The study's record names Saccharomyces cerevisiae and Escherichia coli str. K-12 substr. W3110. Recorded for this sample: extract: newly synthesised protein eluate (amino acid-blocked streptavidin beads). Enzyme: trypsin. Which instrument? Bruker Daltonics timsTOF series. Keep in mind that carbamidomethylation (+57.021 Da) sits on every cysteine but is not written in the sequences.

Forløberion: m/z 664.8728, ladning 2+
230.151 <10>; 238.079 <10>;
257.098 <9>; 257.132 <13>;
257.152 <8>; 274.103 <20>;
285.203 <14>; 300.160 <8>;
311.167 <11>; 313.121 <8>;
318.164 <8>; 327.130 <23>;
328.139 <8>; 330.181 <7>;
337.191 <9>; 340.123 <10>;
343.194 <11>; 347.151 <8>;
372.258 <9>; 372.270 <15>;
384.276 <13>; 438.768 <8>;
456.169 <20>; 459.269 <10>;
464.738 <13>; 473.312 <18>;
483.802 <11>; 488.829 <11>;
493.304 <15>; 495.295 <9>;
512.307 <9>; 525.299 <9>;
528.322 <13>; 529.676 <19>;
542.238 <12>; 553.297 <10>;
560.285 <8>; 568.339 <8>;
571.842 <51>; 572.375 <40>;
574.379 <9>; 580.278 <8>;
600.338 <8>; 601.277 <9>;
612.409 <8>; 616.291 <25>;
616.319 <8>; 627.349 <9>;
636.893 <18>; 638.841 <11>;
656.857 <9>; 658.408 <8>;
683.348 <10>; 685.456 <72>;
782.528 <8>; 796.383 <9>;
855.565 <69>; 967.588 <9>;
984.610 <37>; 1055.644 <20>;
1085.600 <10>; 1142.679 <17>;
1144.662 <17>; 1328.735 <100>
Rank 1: GESAEGLLVTKPK
How sure: near certain, 99%
Monoisotopic mass: 1327.7347 Da | Precursor mass error: -2.8 ppm | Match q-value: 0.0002 | Observed mass: 1327.731 Da
Marked peaks: 372.258 (y3 +KPK); 473.312 (y4 +T); 572.375 (y5 +V); 685.456 (y6 +L); 855.565 (y8 +GL); 984.610 (y9 +E); 1055.644 (y10 +A); 528.322 (y10²⁺); 1142.679 (y11 +S); 571.842 (y11²⁺); 274.103 (b3 +GES); 1085.600 (b11); 967.588 (y9-NH3); 483.802 (y9-H2O²⁺); 627.349 (y12-H2O²⁺); 327.130 (b4-H2O); 456.169 (b5-H2O); 1328.735 (parent); 230.151 (internal TK)